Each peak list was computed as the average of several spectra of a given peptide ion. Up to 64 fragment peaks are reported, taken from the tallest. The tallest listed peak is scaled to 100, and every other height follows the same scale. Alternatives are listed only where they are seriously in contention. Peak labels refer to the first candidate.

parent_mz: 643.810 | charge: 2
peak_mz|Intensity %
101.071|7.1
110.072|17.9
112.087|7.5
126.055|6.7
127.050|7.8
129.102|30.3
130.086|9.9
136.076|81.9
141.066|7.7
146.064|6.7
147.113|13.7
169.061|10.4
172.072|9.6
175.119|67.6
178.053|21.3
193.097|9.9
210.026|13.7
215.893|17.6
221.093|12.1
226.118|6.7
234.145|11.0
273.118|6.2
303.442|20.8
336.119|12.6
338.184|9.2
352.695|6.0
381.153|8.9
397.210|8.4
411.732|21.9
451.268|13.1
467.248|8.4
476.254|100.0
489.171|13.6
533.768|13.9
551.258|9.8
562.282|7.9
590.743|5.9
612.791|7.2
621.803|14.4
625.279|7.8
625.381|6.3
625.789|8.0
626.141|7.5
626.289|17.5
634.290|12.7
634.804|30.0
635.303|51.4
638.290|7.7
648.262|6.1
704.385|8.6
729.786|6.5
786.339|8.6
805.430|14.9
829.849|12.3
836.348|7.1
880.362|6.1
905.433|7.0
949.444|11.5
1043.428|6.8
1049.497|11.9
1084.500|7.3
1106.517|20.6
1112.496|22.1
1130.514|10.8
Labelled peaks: y(1) 175.119; y(2) 338.184; y(3) 451.268; y(6)²⁺ 411.732; y(7)²⁺ 476.254; y(8)²⁺ 533.768; y(9)²⁺ 562.282; b(2) 221.093; b(3) 336.119; b(7) 836.348; b(8) 949.444; b(9) 1112.496; y(5)-NH3 704.385; y(5)-NH3²⁺ 352.695; y(6)-NH3 805.430; y(7)-H2O²⁺ 467.248; y(8)-NH3 1049.497; y(9)-NH3 1106.517; a(2) 193.097; a(9) 1084.500; prec-H2O²⁺ 634.804; prec-NH3²⁺ 635.303; imm. R-NH3 112.087; imm. Y 136.076
Proposed peptide: YGDETNRLYR (very high)
Intensity explained: 57%; Bonds covered: 7 of 9

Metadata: organism=Escherichia coli. MS/MS fragmentation: HCD.